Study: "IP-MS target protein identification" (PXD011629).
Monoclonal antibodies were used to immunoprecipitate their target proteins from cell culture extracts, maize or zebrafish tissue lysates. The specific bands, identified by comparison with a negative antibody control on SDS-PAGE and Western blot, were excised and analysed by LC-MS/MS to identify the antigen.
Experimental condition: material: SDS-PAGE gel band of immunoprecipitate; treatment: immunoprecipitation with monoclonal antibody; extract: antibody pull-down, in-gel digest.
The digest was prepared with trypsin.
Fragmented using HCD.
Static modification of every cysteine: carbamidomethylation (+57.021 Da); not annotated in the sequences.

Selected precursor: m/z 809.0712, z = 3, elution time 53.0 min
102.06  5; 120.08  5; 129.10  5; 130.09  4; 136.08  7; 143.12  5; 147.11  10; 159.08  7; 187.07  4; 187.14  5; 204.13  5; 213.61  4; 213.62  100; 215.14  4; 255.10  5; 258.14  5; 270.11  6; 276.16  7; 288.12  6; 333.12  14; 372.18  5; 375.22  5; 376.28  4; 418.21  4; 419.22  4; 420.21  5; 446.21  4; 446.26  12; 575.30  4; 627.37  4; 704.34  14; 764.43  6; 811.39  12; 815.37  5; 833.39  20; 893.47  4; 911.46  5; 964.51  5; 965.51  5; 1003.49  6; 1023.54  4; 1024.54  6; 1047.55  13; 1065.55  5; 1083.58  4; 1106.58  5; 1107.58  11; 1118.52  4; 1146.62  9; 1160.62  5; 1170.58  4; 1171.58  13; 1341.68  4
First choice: DATLLIHEATLEDGLEEEAVEK
Estimated confidence: 99%
Modifications: none
Formula: C104H169N25O41
Monoisotopic mass: 2424.1908 Da
Mass error: +0.4 ppm
Backbone bonds with an ion: 16 of 21
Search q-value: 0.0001
Protein: Zinc phosphodiesterase ELAC protein 2 (ELAC2, Q9BQ52)
Protein positions: 679-700
Observed mass: 2424.192 Da
Stretches of unproven order: D1-A2, L11-E12, G14-L15
Fragment assignments: y1 at 147.11 | y2 at 276.16 | y3 at 375.22 | y4 at 446.26 | y5 at 575.30 | y6 at 704.34 | y7 at 833.39 | y9 at 1003.49 | y10 at 1118.52 | b2 at 187.07 | b3 at 288.12 | b6 at 627.37 | b7 at 764.43 | b8 at 893.47 | b9 at 964.51 | b10 at 1065.55 | y1-H2O at 129.10 | y1-NH3 at 130.09 | y2-H2O at 258.14 | y7-H2O at 815.37 | b3-H2O at 270.11 | b10-H2O at 1047.55 | b11-H2O at 1160.62 | a2 at 159.08 | LEE internal at 372.18 | immonium E at 102.06 | b9 13C at 965.51